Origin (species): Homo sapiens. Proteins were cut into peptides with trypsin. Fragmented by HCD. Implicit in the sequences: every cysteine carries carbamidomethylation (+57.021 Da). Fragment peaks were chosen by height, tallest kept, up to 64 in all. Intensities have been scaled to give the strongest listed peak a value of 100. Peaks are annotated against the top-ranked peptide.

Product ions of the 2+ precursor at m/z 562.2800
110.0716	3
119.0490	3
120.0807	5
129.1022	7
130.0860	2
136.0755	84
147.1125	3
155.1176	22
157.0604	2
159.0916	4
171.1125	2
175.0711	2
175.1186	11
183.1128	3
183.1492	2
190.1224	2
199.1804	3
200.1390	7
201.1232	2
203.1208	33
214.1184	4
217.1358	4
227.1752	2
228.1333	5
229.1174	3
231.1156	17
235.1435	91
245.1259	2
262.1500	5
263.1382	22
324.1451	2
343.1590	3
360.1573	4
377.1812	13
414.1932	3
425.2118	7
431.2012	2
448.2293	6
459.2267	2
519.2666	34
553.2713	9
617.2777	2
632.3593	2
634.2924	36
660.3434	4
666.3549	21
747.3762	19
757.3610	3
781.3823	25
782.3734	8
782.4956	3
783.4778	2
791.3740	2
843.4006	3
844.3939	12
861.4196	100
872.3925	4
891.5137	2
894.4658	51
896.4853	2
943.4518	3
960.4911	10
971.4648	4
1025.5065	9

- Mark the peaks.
  175.1186 y1 | 262.1500 y2 | 448.2293 y3 | 519.2666 y4 | 634.2924 y5 | 747.3762 y6 | 861.4196 y7 | 960.4911 y8 | 263.1382 b2 | 377.1812 b3 | 431.2012 y3-NH3 | 245.1259 b2-H2O | 360.1573 b3-NH3 | 844.3939 b7-H2O | 235.1435 a2 | 553.2713 parent-H2O++ | 200.1390 internal-NL-CO | 201.1232 internal-LD-CO | 214.1184 internal-VN | 228.1333 internal-NL | 229.1174 internal-LD | 343.1590 internal-NLD | 136.0755 Y immonium | 159.0916 W immonium

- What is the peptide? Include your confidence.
  YVNLDAWSR
Confidence: secure

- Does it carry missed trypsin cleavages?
  There are none.

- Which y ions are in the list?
  y1, y2, y3, y4, y5, y6, y7 and y8.

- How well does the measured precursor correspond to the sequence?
  The calculated value is m/z 562.2802, and the resulting error is -0.3 ppm.